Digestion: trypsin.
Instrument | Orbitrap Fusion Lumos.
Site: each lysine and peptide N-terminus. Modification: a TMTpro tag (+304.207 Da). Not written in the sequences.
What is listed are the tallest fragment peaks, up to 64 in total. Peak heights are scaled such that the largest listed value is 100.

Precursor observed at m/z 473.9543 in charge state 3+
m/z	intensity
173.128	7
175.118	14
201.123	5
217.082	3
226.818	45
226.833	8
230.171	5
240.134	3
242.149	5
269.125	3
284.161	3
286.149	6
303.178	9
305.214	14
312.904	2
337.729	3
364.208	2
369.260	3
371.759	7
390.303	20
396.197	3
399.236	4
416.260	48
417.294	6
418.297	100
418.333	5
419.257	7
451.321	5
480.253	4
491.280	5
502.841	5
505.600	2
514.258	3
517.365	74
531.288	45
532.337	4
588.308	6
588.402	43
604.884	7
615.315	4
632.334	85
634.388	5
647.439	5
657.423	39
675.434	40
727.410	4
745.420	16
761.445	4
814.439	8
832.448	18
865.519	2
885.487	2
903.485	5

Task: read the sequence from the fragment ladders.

Converting the precursor at m/z 473.9543 (3+) to neutral mass gives 1418.841 Da.

The y ladder begins at 19.018 (water plus a proton) and is read from the C-terminus:
y1 175.118: +156.100 = R
y2 303.178: +128.060 = Q
y3 416.260: +113.082 = L/I
y4 531.288: +115.028 = D
y5 632.334: +101.046 = T
y6 745.420: +113.086 = L/I
y7 832.448: +87.028 = S
y8 903.485: +71.037 = A
Mass difference, last y ion to MH+: 516.36 = maybe L/I + V, after taking off the terminal +304.21; order not shown

b-ion ladder, read starting at the N-terminus, from a single proton (1.007):
b1 418.297: +417.290 = L/I with the terminal +304.21
b2 517.365: +99.068 = V
b3 588.402: +71.037 = A
b4 675.434: +87.032 = S

Result: IVASLTDLQR, 1418.842 Da (calculated). Note that the steps do not separate L from I.

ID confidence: secure
Labelled peaks: internal-SL-CO = 173.13, y1 = 175.12, internal-SL = 201.12, internal-TD = 217.08, internal-LQ = 242.15, y2-NH3 = 286.15, y2 = 303.18, cleaved tag = 305.21, y6-H2O++ = 364.21, a1 = 390.30, y3-NH3 = 399.24, y3 = 416.26, b1 = 418.30, y4-NH3 = 514.26, b2 = 517.37, y4 = 531.29, b3 = 588.40, y5 = 632.33, a4 = 647.44, b4-H2O = 657.42, b4 = 675.43, y6-H2O = 727.41, y6 = 745.42, y7-H2O = 814.44, y7 = 832.45, y8 = 903.49